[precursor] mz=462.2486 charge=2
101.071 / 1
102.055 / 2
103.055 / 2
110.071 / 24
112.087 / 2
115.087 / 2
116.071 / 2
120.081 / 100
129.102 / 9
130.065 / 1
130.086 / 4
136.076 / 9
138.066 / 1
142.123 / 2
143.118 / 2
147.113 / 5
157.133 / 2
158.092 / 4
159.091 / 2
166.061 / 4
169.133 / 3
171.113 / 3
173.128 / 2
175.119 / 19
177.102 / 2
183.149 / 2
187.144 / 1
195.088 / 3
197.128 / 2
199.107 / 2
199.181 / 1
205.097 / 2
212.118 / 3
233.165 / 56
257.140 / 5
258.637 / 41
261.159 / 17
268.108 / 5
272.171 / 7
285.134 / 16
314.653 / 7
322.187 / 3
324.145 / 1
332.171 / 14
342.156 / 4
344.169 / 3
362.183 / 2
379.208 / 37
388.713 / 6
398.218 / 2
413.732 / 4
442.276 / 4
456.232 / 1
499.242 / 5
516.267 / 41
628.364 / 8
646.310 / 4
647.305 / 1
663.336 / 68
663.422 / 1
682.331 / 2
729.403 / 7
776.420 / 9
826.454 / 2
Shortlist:
#1 FLFHGFR: 0.99
Elemental formula: C47H62N12O8
Calculated monoisotopic mass: 922.4814 Da
Precursor error: +1.4 ppm
Backbone bonds with an ion: 6 of 6
From protein: Serine/threonine-protein kinase A-Raf (ARAF, P10398)
Position in protein: 118-124
Protein's organism: Homo sapiens
Stretches of unproven order: none
Annotation:
101.071 / 1 <?>
102.055 / 2 <?>
103.055 / 2 <?>
110.071 / 24 <imm. H>
112.087 / 2 <imm. R-NH3>
115.087 / 2 <?>
116.071 / 2 <?>
120.081 / 100 <imm. F>
129.102 / 9 <?>
130.065 / 1 <?>
130.086 / 4 <?>
136.076 / 9 <?>
138.066 / 1 <?>
142.123 / 2 <?>
143.118 / 2 <?>
147.113 / 5 <?>
157.133 / 2 <?>
158.092 / 4 <y1-NH3>
159.091 / 2 <?>
166.061 / 4 <?>
169.133 / 3 <?>
171.113 / 3 <?>
173.128 / 2 <?>
175.119 / 19 <y1>
177.102 / 2 <int. GF-CO>
183.149 / 2 <?>
187.144 / 1 <?>
195.088 / 3 <int. HG>
197.128 / 2 <?>
199.107 / 2 <?>
199.181 / 1 <?>
205.097 / 2 <int. GF>
212.118 / 3 <?>
233.165 / 56 <a2>
257.140 / 5 <int. FH-CO>
258.637 / 41 <y4(2+)>
261.159 / 17 <b2>
268.108 / 5 <?>
272.171 / 7 <?>
285.134 / 16 <int. FH>
314.653 / 7 <?>
322.187 / 3 <y2>
324.145 / 1 <?>
332.171 / 14 <y5(2+)>
342.156 / 4 <int. FHG>
344.169 / 3 <?>
362.183 / 2 <y3-NH3>
379.208 / 37 <y3>
388.713 / 6 <y6(2+)>
398.218 / 2 <int. LFH>
413.732 / 4 <?>
442.276 / 4 <?>
456.232 / 1 <?>
499.242 / 5 <y4-NH3>
516.267 / 41 <y4>
628.364 / 8 <?>
646.310 / 4 <y5-NH3>
647.305 / 1 <?>
663.336 / 68 <y5>
663.422 / 1 <?>
682.331 / 2 <?>
729.403 / 7 <?>
776.420 / 9 <y6>
826.454 / 2 <?>

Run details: Taxon: Homo sapiens. Recorded for this sample: strain: VCaP; material: prostate cancer cell line. The protease used was trypsin. Tandem mass spectra were obtained on Q Exactive Plus by means of HCD fragmentation.